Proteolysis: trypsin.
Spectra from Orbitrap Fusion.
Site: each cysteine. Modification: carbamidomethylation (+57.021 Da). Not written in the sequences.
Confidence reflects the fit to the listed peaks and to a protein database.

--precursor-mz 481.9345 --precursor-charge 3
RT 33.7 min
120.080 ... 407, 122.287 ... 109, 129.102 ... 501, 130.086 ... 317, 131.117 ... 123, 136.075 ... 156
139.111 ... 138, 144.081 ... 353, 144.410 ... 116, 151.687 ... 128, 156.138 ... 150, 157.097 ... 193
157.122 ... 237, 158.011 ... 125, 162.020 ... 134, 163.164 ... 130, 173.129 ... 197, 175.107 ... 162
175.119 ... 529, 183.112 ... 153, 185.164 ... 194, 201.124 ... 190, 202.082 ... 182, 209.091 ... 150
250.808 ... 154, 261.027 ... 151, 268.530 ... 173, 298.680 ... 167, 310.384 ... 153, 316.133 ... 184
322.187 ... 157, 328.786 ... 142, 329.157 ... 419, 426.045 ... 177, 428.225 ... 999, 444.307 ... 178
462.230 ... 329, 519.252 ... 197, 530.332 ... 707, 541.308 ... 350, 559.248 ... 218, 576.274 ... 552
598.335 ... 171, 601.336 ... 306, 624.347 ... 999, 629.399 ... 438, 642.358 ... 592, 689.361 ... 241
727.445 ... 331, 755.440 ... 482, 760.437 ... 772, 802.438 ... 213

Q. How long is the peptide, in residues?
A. Peptide length = 13 residues.

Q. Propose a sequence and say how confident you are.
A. RGDVLTLLNSNNK
Confidence: 99%
Competing matches: nothing close

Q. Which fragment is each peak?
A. 129.102 [y1-H2O], 130.086 [y1-NH3], 329.157 [b3], 428.225 [b4], 462.230 [y4], 541.308 [b5], 559.248 [y5-NH3], 576.274 [y5], 624.347 [b6-H2O], 642.358 [b6], 689.361 [y6], 727.445 [a7], 755.440 [b7], 802.438 [y7]

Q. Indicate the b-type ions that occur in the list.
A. b3, b4, b5, b6 and b7.